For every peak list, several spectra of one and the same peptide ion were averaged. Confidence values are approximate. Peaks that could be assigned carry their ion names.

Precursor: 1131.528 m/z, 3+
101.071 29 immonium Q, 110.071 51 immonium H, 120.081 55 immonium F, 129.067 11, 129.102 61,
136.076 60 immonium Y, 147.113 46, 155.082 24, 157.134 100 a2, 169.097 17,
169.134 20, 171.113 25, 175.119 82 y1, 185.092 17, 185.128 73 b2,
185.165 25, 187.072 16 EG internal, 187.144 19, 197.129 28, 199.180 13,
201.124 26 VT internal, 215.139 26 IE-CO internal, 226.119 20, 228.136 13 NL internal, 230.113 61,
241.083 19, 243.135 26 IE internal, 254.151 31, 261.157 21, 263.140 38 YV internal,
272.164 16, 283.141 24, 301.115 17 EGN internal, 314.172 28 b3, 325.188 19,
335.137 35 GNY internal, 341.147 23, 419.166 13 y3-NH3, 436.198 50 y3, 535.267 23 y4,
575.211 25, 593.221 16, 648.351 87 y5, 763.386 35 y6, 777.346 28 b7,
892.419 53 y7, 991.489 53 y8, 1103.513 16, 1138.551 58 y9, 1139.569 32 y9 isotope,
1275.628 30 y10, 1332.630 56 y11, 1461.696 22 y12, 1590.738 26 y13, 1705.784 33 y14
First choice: AIEEGNYVIAQANSNLDEEGHFVEDLVTC[Carbamidomethyl]R
Probability: 99%
PTMs: carbamidomethylation on C29
Intensity explained: 68%
Backbone bonds with an ion: 16 of 29
Order taken from the database: A1-I2, E4-Y7, V8-L16, T28-C29

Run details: The sample was prepared from Escherichia coli. Which fragmentation method? HCD.